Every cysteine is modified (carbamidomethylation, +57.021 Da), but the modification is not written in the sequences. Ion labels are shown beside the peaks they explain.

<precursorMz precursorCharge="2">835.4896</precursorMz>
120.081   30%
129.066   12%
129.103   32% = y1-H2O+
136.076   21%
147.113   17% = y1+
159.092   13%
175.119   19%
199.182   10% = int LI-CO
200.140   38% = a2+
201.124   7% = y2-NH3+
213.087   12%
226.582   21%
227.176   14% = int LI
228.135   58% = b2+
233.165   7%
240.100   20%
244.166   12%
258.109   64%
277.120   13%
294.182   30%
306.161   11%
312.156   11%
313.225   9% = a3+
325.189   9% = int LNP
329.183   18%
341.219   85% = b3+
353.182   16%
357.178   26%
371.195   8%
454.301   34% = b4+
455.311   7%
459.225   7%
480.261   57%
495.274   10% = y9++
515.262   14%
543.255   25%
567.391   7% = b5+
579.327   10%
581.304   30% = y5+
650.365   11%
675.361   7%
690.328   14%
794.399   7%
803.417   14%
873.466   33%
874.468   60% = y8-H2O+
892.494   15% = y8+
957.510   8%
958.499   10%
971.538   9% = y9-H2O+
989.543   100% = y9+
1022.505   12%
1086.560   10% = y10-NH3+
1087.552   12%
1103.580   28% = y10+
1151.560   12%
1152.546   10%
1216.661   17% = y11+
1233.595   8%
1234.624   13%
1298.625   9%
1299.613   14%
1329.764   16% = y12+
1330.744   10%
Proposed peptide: NLILLNPPLTPEHAK
Match confidence: high, 99%
Formula: C77H128N20O21 | Monoisotopic mass: 1668.9563 Da | Mass error: +5.0 ppm | Explained intensity: 47% | Observed mass: 1668.965 Da

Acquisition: Organism of origin: Arabidopsis thaliana. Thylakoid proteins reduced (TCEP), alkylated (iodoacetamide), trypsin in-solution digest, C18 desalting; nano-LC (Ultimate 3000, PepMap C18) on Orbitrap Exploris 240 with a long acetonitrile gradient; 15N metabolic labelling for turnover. Sample details: strain: Col-0; genotype: wild type; treatment: 15N metabolic labelling. Cleaved with trypsin. Instrument: Orbitrap Exploris 240, HCD.